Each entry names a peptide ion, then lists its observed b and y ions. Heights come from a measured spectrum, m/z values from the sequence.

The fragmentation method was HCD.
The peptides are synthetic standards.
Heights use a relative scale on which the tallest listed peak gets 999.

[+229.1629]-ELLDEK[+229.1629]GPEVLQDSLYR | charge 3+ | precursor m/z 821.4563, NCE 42
[175.119]=519 y1
[338.182]=100 y2
[359.213]=749 b1
[451.266]=80 y3
[472.297]=390 b2
[538.298]=999 y4
[585.381]=180 b3
[593.858]=170 b6++
[622.369]=170 b7++
[653.325]=70 y5
[670.895]=30 b8++
[700.408]=529 b4
[735.416]=430 b9++
[781.384]=70 y6
[784.950]=200 b10++
[817.459]=50 y12++
[829.450]=130 b5
[841.492]=70 b11++
[881.980]=70 y13++
[894.468]=100 y7
[905.522]=20 b12++
[939.494]=30 y14++
[963.035]=90 b13++
[993.536]=90 y8
[996.036]=20 y15++
[1006.551]=10 b14++
[1052.578]=20 y16++
[1122.579]=20 y9
[1219.632]=80 y10
[1276.653]=130 y11

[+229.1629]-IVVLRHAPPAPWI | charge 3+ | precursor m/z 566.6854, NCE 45
[132.102]=80 y1
[318.181]=100 y2
[343.254]=200 b1
[405.792]=180 b5++
[415.234]=80 y3
[442.323]=160 b2
[474.321]=390 b6++
[509.840]=999 b7++
[541.391]=160 b3
[558.366]=440 b8++
[606.893]=420 b9++
[642.411]=280 b10++
[654.475]=90 b4
[810.576]=50 b5
[947.635]=20 b6
[1018.672]=40 b7

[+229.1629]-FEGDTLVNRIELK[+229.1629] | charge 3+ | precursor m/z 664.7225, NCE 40
[376.276]=999 y1
[377.239]=121 b1
[489.360]=363 y2
[506.281]=151 b2
[563.303]=40 b3
[607.395]=40 y8++
[618.402]=353 y3
[631.341]=71 b9++
[657.919]=504 y9++
[678.330]=515 b4
[731.486]=242 y4
[743.943]=101 y11++
[752.404]=131 b11++
[779.377]=383 b5
[808.464]=111 y12++
[892.461]=363 b6
[991.530]=101 b7
[1001.630]=40 y6
[1105.573]=61 b8

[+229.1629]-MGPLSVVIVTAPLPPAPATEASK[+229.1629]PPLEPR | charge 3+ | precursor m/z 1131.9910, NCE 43
[175.119]=80 y1
[272.172]=470 y2
[361.211]=140 b1
[418.232]=150 b2
[515.285]=50 b3
[611.351]=50 y5
[628.369]=170 b4
[708.404]=340 y6
[715.401]=609 b5
[811.459]=130 y13++
[814.469]=879 b6
[895.504]=80 y15++
[913.538]=999 b7
[944.031]=90 y16++
[1026.622]=330 b8
[1125.690]=150 b9
[1223.731]=80 y9
[1226.738]=50 b10
[1453.821]=60 y11
[1621.911]=50 y13

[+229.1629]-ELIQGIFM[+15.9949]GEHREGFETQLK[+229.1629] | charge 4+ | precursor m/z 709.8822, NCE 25
[359.737]=107 y4++
[376.276]=999 y1
[472.297]=71 b2
[489.360]=785 y2
[491.939]=89 y10+++
[553.960]=89 y12+++
[585.381]=161 b3
[595.977]=71 b13+++
[602.972]=161 y13+++
[614.984]=71 b14+++
[617.418]=161 y3
[651.995]=518 y14+++
[664.007]=71 b15+++
[668.875]=143 y9++
[707.021]=678 b16+++
[708.696]=89 y16+++
[713.440]=89 b4
[718.466]=285 y4
[737.404]=250 y10++
[740.703]=446 b17+++
[751.383]=143 y17+++
[770.461]=589 b5
[783.390]=856 b18+++
[821.084]=518 b19+++
[830.436]=714 y12++
[883.545]=482 b6
[903.954]=518 y13++
[977.488]=803 y14++
[995.506]=125 b15++
[1030.613]=89 b7
[1060.028]=268 b16++
[1062.541]=161 y16++
[1110.552]=143 b17++

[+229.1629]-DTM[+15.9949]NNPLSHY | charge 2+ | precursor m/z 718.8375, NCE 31
[182.081]=10 y1
[319.140]=989 y2
[345.197]=110 b1
[406.172]=589 y3
[446.245]=70 b2
[519.256]=60 y4
[593.280]=100 b3
[616.309]=310 y5
[628.301]=130 b9++
[707.323]=150 b4
[730.352]=50 y6
[821.366]=999 b5
[844.395]=20 y7
[918.419]=110 b6
[1031.503]=470 b7
[1092.478]=20 y9
[1118.535]=430 b8

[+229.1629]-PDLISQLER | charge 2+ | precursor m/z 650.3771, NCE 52
[175.119]=639 y1
[304.162]=80 y2
[327.223]=10 b1
[373.214]=70 y6++
[417.246]=50 y3
[442.250]=999 b2
[545.304]=20 y4
[555.334]=440 b3
[632.336]=40 y5
[668.418]=120 b4
[745.420]=20 y6
[755.450]=50 b5
[858.504]=70 y7
[883.509]=10 b6

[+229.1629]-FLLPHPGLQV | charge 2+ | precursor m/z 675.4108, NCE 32
[246.145]=110 y2
[359.229]=30 y3
[377.239]=100 b1
[416.250]=10 y4
[419.263]=260 b5++
[467.789]=30 b6++
[487.295]=10 y9++
[490.323]=190 b2
[496.300]=400 b7++
[513.303]=999 y5
[552.842]=450 b8++
[603.407]=699 b3
[616.871]=440 b9++
[650.362]=20 y6
[700.460]=80 b4
[747.415]=50 y7
[837.518]=629 b5
[860.499]=10 y8
[973.583]=10 y9
[1104.677]=10 b8

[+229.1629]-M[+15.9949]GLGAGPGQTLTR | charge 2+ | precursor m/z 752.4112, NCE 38
[175.119]=999 y1
[276.167]=160 y2
[338.193]=40 y6++
[377.206]=280 b1
[389.251]=240 y3
[415.230]=30 y8++
[434.227]=120 b2
[479.259]=30 y10++
[490.298]=160 y4
[547.311]=170 b3
[604.333]=130 b4
[618.357]=60 y5
[675.370]=260 b5
[732.391]=320 b6
[772.431]=350 y7
[829.444]=519 b7
[886.465]=50 b8
[900.490]=220 y9
[957.511]=769 y10
[1014.524]=70 b9
[1070.595]=210 y11
[1127.617]=819 y12

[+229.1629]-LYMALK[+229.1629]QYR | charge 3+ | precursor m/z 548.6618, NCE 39
[175.119]=999 y1
[338.182]=120 y2
[343.254]=589 b1
[412.253]=60 y4++
[466.241]=120 y3
[468.795]=80 y5++
[504.314]=140 y6++
[506.318]=589 b2
[569.834]=260 y7++
[589.872]=999 b6++
[637.358]=420 b3
[651.366]=719 y8++
[653.901]=579 b7++
[708.395]=749 b4
[735.433]=300 b8++
[821.479]=100 b5
[823.499]=90 y4
[936.583]=50 y5
[1007.620]=90 y6
[1138.660]=60 y7
[1301.724]=50 y8

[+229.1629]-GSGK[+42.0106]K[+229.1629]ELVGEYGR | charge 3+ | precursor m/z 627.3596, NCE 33
[175.119]=400 y1
[232.140]=60 y2
[287.192]=70 b1
[374.224]=70 b2
[395.204]=949 y3
[431.245]=30 b3
[479.808]=240 b5++
[524.246]=30 y4
[544.329]=799 b6++
[581.268]=260 y5
[600.871]=729 b7++
[640.364]=120 y9++
[650.405]=739 b8++
[678.916]=240 b9++
[680.336]=150 y6
[725.417]=40 y10++
[743.438]=999 b10++
[753.927]=60 y11++
[793.420]=170 y7
[797.444]=70 y12++
[824.969]=140 b11++
[853.480]=300 b12++
[922.463]=70 y8

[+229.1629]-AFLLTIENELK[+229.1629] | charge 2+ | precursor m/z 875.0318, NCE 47
[301.207]=899 b1
[376.276]=320 y1
[448.276]=999 b2
[489.360]=160 y2
[561.360]=619 b3
[618.402]=60 y3
[674.444]=310 b4
[732.445]=60 y4
[775.492]=140 b5
[861.488]=50 y5
[888.576]=20 b6
[974.572]=20 y6
[1017.618]=20 b7
[1075.620]=20 y7
[1131.661]=10 b8
[1188.704]=10 y8

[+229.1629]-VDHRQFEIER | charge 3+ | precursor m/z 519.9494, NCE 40
[175.119]=440 y1
[291.166]=10 b3++
[304.162]=40 y2
[329.239]=150 b1
[369.216]=50 b4++
[417.246]=120 y3
[433.246]=20 b5++
[444.266]=999 b2
[489.262]=50 y7++
[506.780]=20 b6++
[546.288]=60 y4
[557.791]=919 y8++
[571.301]=140 b7++
[581.324]=40 b3
[615.305]=10 y9++
[627.843]=20 b8++
[692.365]=40 b9++
[693.357]=120 y5
[821.415]=120 y6

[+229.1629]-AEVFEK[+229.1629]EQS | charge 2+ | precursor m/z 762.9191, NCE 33
[301.207]=350 b1
[430.250]=649 b2
[529.318]=360 b3
[581.847]=230 b6++
[646.369]=719 b7++
[676.387]=190 b4
[710.398]=999 b8++
[720.409]=410 y4
[805.429]=310 b5
[849.452]=140 y5
[996.520]=330 y6
[1095.588]=250 y7
[1224.631]=250 y8